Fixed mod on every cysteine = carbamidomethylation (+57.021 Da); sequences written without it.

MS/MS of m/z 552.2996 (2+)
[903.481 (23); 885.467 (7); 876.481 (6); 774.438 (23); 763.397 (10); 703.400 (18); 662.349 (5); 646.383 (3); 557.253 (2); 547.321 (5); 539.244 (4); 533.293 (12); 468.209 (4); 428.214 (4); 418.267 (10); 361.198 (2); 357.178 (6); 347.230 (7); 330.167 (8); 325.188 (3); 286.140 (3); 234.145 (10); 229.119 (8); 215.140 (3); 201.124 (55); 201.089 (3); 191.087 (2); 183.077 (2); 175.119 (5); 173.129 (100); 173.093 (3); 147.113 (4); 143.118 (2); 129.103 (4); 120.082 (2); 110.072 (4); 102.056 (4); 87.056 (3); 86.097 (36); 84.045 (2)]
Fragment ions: 147.113 y1 +K; 234.145 y2 +S; 347.230 y3 +L; 418.267 y4 +A; 533.293 y5 +D; 646.383 y6 +L; 703.400 y7 +G; 774.438 y8 +A; 903.481 y9 +E; 201.124 b2 +SL; 330.167 b3 +E; 129.103 y1-18; 885.467 y9-18; 173.129 a2; 173.093 int EA-28; 183.077 int EA-18; 201.089 int EA; 229.119 int LD; 286.140 int GLD; 357.178 int AGLD; 84.045 E-18 immonium; 86.097 L/I immonium; 102.056 E immonium
First choice: SLEAGLDALSK, very strong, 99%
PTMs: none | Elemental formula: C47H82N12O18 | Matched intensity: 84% | Bonds covered: 9 of 10 | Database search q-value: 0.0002 | Protein match: ATP synthase subunit delta (atpH, A0ABY3YYH3) | Organism: Streptomyces rimosus | Order not shown by the fragments: S1-L2

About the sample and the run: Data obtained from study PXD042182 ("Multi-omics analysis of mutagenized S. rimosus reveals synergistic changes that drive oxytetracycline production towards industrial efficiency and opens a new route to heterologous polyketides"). The sample was taken from Streptomyces rimosus subsp. rimosus. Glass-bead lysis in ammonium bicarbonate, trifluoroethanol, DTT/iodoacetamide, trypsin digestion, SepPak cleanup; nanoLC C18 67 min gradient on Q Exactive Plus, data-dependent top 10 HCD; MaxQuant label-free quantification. Sample details: material: cells. The enzyme used for digestion was trypsin. Peaks come from MaxQuant's processed lists, in which most multiply charged fragments are given as 1+.